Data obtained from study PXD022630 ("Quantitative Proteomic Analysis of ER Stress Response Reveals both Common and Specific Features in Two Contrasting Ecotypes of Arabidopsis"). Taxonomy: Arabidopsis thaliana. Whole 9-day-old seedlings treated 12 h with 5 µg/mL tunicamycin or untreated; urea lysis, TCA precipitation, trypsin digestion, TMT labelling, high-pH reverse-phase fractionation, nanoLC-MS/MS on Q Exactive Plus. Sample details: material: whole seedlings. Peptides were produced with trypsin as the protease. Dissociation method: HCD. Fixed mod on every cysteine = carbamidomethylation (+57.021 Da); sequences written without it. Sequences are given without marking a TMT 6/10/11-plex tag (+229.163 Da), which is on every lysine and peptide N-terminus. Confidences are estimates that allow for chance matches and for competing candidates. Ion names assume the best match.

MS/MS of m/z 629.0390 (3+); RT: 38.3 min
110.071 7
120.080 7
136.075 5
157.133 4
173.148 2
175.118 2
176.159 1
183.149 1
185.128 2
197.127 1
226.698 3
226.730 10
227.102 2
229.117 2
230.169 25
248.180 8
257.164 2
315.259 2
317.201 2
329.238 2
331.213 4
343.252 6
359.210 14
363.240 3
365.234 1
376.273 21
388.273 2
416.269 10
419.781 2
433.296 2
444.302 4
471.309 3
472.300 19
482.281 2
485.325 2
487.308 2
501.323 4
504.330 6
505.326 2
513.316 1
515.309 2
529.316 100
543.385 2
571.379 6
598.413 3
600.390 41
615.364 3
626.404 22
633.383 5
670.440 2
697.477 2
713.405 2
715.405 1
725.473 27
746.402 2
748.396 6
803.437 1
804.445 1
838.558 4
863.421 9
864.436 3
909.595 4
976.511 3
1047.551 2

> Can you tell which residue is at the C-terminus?
Lysine, symbol K.

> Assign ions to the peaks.
376.273 is y1 +K; 626.404 is y3 +HL; 529.316 is y7(2+); 343.252 is b1 +L; 444.302 is b2 +T; 543.385 is b3 +V; 746.402 is b11-18(2+); 315.259 is a1; 110.071 is immonium H; 230.169 is cleaved tag

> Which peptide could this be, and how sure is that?
LTVVWGM(+15.99)INHLK 95%

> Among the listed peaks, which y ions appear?
y1, y3 and y7.

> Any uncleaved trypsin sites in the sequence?
Missed sites: 0.

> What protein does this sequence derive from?
Organellar oligopeptidase A, chloroplastic/mitochondrial (OOP, Q94AM1), residues 157 to 168 (not unique: other genes encoding it, 3).

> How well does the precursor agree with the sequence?
By calculation the m/z is 629.0426, which means an error of -5.8 ppm.